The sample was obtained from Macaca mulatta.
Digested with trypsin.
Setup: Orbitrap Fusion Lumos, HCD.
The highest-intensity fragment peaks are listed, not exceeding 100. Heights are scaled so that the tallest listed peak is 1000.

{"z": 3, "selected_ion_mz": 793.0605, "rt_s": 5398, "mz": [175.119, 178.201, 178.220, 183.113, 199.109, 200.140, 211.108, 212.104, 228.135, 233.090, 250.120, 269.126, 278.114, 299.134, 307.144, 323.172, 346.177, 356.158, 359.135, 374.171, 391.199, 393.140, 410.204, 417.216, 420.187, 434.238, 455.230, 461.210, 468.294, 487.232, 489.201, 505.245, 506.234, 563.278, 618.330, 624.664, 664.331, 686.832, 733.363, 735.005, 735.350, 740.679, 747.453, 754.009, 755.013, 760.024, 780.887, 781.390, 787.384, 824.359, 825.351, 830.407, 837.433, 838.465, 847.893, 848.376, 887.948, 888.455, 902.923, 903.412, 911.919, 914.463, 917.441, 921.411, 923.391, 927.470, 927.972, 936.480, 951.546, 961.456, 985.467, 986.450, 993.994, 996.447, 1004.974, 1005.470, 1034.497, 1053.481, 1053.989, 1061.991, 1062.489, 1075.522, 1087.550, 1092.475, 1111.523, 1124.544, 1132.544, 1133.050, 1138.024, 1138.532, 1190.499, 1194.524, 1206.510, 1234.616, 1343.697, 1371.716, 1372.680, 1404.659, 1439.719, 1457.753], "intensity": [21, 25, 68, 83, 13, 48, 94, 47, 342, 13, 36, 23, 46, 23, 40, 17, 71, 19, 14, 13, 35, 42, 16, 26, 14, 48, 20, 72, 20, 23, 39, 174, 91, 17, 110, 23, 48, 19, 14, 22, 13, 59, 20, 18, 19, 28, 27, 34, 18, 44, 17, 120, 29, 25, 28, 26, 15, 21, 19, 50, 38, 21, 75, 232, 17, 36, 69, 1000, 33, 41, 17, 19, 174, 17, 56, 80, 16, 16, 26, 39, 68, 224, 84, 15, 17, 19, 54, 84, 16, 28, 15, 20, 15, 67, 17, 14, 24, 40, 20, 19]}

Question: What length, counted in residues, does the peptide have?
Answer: 20 amino acid residues.

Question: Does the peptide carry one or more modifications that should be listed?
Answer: Yes. Modification(s): carbamidomethylation on C11 and carbamidomethylation on C14.

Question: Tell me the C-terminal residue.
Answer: R = arginine.

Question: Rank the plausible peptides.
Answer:
1. LNYDPTIRPIC[+57.0215]LPC[+57.0215]TEGTTR (secure)

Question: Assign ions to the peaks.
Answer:
- 175.119: y1
- 434.238: y4
- 563.278: y5
- 664.331: y6
- 824.359: y7
- 921.411: y8
- 461.210: y8²⁺
- 1034.497: y9
- 1194.524: y10
- 1404.659: y12
- 780.887: y13²⁺
- 837.433: y14²⁺
- 887.948: y15²⁺
- 936.480: y16²⁺
- 993.994: y17²⁺
- 1075.522: y18²⁺
- 1132.544: y19²⁺
- 228.135: b2
- 391.199: b3
- 506.234: b4
- 1343.697: b11
- 417.216: y4-NH3
- 903.412: y8-H2O
- 927.470: y16-H2O²⁺
- 927.972: y16-NH3²⁺
- 985.467: y17-NH3²⁺
- 211.108: b2-NH3
- 374.171: b3-NH3
- 489.201: b4-NH3
- 1439.719: b12-NH3
- 200.140: a2
- 787.384: precursor-NH3³⁺
- 199.109: internal PT
- 250.120: internal NY-CO
- 278.114: internal NY
- 393.140: internal NYD
- 468.294: internal PTIR
- 781.390: y13²⁺ iso1
- 888.455: y15²⁺ iso1
- 1133.050: y19²⁺ iso1
Further peaks fit a co-eluting peptide: VGPNSVQC[+57.0215]YHFGLSPDLPTC[+57.0215]K (3+), giving y2 307.144, y4 505.245, y5 618.330, y7 830.407, y8 917.441, y10 1087.550, y11 1234.616